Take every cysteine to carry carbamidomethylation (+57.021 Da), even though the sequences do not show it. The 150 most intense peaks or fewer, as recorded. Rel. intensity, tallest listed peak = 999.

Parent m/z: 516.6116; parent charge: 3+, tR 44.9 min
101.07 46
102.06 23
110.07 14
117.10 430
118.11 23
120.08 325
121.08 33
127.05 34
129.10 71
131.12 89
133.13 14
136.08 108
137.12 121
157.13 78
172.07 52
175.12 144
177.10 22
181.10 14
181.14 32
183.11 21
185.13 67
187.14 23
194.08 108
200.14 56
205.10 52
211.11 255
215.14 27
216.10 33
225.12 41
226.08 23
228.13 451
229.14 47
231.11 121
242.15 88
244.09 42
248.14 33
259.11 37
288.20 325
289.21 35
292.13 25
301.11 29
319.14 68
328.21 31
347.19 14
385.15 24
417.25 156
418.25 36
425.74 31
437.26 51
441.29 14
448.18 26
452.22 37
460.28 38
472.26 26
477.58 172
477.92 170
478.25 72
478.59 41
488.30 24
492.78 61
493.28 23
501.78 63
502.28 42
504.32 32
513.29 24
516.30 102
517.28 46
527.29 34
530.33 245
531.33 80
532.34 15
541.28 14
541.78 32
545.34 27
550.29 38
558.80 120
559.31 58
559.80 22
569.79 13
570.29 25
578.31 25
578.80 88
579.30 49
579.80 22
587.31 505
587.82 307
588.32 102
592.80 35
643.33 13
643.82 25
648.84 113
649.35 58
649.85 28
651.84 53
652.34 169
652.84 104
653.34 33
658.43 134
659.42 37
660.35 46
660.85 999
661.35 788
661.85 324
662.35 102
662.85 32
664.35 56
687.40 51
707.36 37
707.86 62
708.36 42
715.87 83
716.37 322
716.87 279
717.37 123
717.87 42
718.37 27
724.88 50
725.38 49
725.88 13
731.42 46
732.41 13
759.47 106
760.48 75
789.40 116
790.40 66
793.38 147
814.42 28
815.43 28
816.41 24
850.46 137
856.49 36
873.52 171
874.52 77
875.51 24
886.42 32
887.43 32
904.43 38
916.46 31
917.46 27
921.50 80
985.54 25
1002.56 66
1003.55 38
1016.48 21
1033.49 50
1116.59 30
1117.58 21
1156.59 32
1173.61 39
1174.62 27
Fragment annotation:
- y1, 175.12
- y2, 288.20
- y3, 417.25
- y4, 530.33
- y5, 658.43
- y6, 759.47
- y7, 873.52
- y7^2+, 437.26
- y8, 1002.56
- y8^2+, 501.78
- y9, 1116.59
- y9^2+, 558.80
- y10, 1173.61
- y10^2+, 587.31
- y11^2+, 660.85
- y12^2+, 724.88
- b2, 228.13
- y7-17, 856.49
- y8-17, 985.54
- y8-18^2+, 492.78
- y9-17^2+, 550.29
- y10-17, 1156.59
- y10-18^2+, 578.31
- y10-17^2+, 578.80
- y11-18^2+, 651.84
- y11-17^2+, 652.34
- y12-18^2+, 715.87
- y12-17^2+, 716.37
- b2-17, 211.11
- a2, 200.14
- int GN, 172.07
- int FG-28, 177.10
- int FG, 205.10
- int NT, 216.10
- int NE-18, 226.08
- int NE, 244.09
- int GNE, 301.11
- int FGN, 319.14
- int FGNE, 448.18
- Q immonium, 101.07
- E immonium, 102.06
- F immonium, 120.08
- F immonium iso1, 121.08
- b2 iso1, 229.14
- y2 iso1, 289.21
- y3 iso1, 418.25
- y8-18^2+ iso1, 493.28
- y8^2+ iso1, 502.28
- y4 iso1, 531.33
- y4 iso2, 532.34
- y9^2+ iso1, 559.31
- y10-17^2+ iso1, 579.30
- y10-17^2+ iso2, 579.80
- y10^2+ iso1, 587.82
- y10^2+ iso2, 588.32
- y11-17^2+ iso1, 652.84
- y11-17^2+ iso2, 653.34
- y5 iso1, 659.42
- y11^2+ iso1, 661.35
- y11^2+ iso2, 661.85
- y11^2+ iso3, 662.35
- y12-17^2+ iso1, 716.87
- y12-17^2+ iso2, 717.37
- y12-17^2+ iso3, 717.87
- y12^2+ iso1, 725.38
- y12^2+ iso2, 725.88
- y6 iso1, 760.48
- y7 iso1, 874.52
- y10 iso1, 1174.62
Match: VQFGNENTKLELR
Assignment confidence: 0.99
Modified residues: none; Calculated mass: 1546.8104 Da; Precursor mass error: +1.7 ppm; Matched intensity: 67%; Cleavages seen: 12 of 12; From protein: RNA-binding protein 26 (RBM26, Q5T8P6); Position in protein: 525-537; Protein's organism: Homo sapiens; Observed mass: 1546.813 Da; Order not shown by the fragments: none

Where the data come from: Sample species: Homo sapiens. Sample conditions: extract: whole proteome; method: triplex SILAC (light/medium/heavy), basic reversed-phase fractionation, Q Exactive; silac mix: light DMSO, medium lenalidomide 1 uM, heavy lenalidomide 10 uM; fraction: 04. Digestion of the proteins employed trypsin. Fragmentation used: HCD.